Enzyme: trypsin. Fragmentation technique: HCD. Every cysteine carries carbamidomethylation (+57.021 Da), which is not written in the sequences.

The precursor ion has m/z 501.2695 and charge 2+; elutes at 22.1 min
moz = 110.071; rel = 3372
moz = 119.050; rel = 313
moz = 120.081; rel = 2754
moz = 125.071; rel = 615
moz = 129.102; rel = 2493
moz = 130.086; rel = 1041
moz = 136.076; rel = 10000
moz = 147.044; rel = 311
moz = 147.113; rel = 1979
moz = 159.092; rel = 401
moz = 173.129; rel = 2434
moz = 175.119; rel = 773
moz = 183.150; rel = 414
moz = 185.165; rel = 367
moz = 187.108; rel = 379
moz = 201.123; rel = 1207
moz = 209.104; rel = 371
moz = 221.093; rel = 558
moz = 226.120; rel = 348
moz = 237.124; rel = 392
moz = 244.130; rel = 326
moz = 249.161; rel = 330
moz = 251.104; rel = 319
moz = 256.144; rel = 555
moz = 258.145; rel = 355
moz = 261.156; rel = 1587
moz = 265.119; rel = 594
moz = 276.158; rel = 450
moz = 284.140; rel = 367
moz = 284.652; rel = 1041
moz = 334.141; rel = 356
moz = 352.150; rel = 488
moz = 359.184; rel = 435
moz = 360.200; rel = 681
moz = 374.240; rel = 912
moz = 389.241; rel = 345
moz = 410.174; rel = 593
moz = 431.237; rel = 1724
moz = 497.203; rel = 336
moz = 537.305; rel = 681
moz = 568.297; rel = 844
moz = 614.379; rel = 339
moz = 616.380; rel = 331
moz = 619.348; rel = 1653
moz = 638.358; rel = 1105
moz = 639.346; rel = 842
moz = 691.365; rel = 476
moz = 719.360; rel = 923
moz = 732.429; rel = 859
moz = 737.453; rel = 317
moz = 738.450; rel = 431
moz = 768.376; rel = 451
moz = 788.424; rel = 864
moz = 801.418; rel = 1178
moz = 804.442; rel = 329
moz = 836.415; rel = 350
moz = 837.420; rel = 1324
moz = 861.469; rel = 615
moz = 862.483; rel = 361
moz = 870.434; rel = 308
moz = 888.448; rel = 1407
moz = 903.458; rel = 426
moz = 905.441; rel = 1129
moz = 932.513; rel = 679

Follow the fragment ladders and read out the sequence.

The neutral mass is 1000.524 Da for the 2+ precursor at m/z 501.2695.

y-ion series, C-terminus onward, starting at 19.018 (water plus a proton):
y1 147.113: +128.095 = K
y2 261.156: +114.043 = N
y3 374.240: +113.084 = L/I
y4 537.305: +163.065 = Y
y5 638.358: +101.053 = T
y6 801.418: +163.060 = Y
y7 888.448: +87.030 = S
Gap between the last y ion and the whole peptide (MH+): 113.08 = L/I

For the matched peptide, LSYTYINK, the calculated mass is 1000.523 Da. These steps cannot tell L from I.

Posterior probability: 0.99
Assigned peaks: 147.113: y1, 261.156: y2, 374.240: y3, 537.305: y4, 638.358: y5, 801.418: y6, 888.448: y7, 201.123: b2, 129.102: y1-H2O, 130.086: y1-NH3, 244.130: y2-NH3, 870.434: y7-H2O, 837.420: b7-H2O, 173.129: a2, 237.124: int(YT-CO), 251.104: int(SY), 265.119: int(YT), 334.141: int(SYT-H2O), 352.150: int(SYT), 136.076: Y immonium